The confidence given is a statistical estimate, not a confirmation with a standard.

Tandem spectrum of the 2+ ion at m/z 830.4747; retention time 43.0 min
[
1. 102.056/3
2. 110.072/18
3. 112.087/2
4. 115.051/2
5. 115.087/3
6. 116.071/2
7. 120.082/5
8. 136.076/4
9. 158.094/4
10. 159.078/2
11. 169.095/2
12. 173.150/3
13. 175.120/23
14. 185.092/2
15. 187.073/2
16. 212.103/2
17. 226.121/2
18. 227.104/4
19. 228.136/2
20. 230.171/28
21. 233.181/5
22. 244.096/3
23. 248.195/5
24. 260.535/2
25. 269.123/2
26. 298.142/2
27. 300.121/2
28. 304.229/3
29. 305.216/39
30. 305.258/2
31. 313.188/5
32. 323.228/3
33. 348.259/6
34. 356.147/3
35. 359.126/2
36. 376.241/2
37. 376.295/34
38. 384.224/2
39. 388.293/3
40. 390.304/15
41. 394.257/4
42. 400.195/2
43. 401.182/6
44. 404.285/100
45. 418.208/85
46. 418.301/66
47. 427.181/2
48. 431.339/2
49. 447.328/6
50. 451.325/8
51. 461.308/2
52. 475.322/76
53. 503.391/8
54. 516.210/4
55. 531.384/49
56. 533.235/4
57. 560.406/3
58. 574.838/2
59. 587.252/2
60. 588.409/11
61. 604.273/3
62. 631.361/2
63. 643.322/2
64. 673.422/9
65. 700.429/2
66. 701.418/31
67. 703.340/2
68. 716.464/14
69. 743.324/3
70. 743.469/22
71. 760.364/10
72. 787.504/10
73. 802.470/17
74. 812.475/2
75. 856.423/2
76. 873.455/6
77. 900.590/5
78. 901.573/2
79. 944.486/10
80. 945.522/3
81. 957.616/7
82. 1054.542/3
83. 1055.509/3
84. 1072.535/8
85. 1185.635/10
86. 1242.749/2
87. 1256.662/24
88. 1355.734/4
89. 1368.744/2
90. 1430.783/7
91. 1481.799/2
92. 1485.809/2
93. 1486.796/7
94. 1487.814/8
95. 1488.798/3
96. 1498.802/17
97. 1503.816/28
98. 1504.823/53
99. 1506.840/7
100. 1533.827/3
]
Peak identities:
- 175.120: y1
- 418.208: y4
- 533.235: y5
- 604.273: y6
- 703.340: y7
- 760.364: y8
- 873.455: y9
- 944.486: y10
- 1072.535: y11
- 1185.635: y12
- 1256.662: y13
- 404.285: b1
- 475.322: b2
- 588.409: b3
- 716.464: b4
- 787.504: b5
- 900.590: b6
- 957.616: b7
- 1242.749: b10
- 158.094: y1-NH3
- 400.195: y4-H2O
- 401.182: y4-NH3
- 516.210: y5-NH3
- 587.252: y6-NH3
- 856.423: y9-NH3
- 1054.542: y11-H2O
- 1055.509: y11-NH3
- 376.295: a1
- 447.328: a2
- 560.406: a3
- 115.051: GG internal
- 159.078: AD-CO internal
- 187.073: AD internal
- 228.136: GVA internal
- 244.096: ADG internal
- 313.188: ALQ internal
- 384.224: ALQA internal
- 102.056: E immonium
- 112.087: R-NH3 immonium
- 305.216: whole tag
Top candidate: (+304.21)-VALQALGVADGGER
Match confidence: 0.99
Next best: -
Molecular formula: C65[13C]7H123N19[15N]2O23; Precursor error: +4.3 ppm; Intensity explained: 52%; Protein match: Phosphatidylinositol 3-kinase regulatory subunit beta (Pik3r2, O08908); Precursor neutral mass: 1658.935 Da; Residues the ladder does not order: G11-E13

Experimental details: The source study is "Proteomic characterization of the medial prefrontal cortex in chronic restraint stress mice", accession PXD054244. The sample was obtained from Mus musculus. The sample: material: medial prefrontal cortex. Proteins were proteolysed with trypsin. The peptides were measured on Orbitrap Fusion Lumos.